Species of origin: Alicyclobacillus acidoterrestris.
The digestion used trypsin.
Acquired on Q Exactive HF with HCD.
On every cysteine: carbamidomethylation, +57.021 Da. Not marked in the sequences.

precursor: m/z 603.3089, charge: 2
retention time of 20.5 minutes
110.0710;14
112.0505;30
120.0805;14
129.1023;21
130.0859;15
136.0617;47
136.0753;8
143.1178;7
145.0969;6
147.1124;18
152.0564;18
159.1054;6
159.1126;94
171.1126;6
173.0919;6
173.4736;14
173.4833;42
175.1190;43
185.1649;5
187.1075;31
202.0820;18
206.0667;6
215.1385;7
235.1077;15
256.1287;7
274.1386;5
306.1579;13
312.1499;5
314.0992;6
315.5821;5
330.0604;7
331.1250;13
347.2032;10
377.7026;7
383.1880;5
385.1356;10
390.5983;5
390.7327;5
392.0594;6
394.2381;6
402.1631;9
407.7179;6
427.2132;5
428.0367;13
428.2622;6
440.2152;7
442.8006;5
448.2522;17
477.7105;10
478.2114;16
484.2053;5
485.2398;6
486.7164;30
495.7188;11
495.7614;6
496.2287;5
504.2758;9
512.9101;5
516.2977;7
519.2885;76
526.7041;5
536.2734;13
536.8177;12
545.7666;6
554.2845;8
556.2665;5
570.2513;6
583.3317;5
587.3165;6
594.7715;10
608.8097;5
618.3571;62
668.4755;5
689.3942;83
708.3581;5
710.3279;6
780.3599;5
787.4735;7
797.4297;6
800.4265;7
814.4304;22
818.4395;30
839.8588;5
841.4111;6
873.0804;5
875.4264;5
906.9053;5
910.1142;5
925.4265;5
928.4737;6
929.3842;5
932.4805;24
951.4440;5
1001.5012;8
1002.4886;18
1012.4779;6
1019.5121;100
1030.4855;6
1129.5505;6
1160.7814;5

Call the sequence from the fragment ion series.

The precursor ion at m/z 603.3089 carries charge 2+, so its neutral mass is 1204.603 Da.

y series, read from the C-terminus, starting from water plus a proton (19.018):
y1 175.1190: +156.1012 = R
y3 347.2032: +172.0842 = a gap that may be A + T (this step gives no order)
y4 448.2522: +101.0490 = T
y5 519.2885: +71.0363 = A
y6 618.3571: +99.0686 = V
y7 689.3942: +71.0371 = A
y8 818.4395: +129.0453 = E
y9 932.4805: +114.0410 = N
y10 1019.5121: +87.0316 = S
Step from the last y ion to MH+: 186.10 = a gap that may be W, or S + V (this step gives no order)

b series read N-terminus first; origin at a proton (1.007):
b2 187.1075: +186.1002 = a gap that may be S + V (this step gives no order)
b3 274.1386: +87.0311 = S

Together the steps give [gap 186.1002]SNEAVAT[gap 172.0842]R, with each open stretch written as its mass.

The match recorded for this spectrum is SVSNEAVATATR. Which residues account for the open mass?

SV accounts for the 186.1002 gap (calc. 186.100).
AT accounts for the 172.0842 gap (calc. 172.085).
Calculated mass 1204.605 Da; observed 1204.603 Da.

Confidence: firm, 99%
Ions assigned: 175.12 (y1 +R), 347.20 (y3 +AT), 448.25 (y4 +T), 519.29 (y5 +A), 618.36 (y6 +V), 689.39 (y7 +A), 818.44 (y8 +E), 932.48 (y9 +N), 1019.51 (y10 +S), 187.11 (b2 +SV), 274.14 (b3 +S), 800.43 (y8-H2O), 1001.50 (y10-H2O), 1002.49 (y10-NH3), 256.13 (b3-H2O), 570.25 (b6-H2O), 841.41 (b9-H2O), 159.11 (a2), 143.12 (int(AV-CO)), 145.10 (int(AT-CO)), 171.11 (int(AV)), 173.09 (int(AT)), 202.08 (int(SN)), 331.13 (int(SNE)), 402.16 (int(SNEA))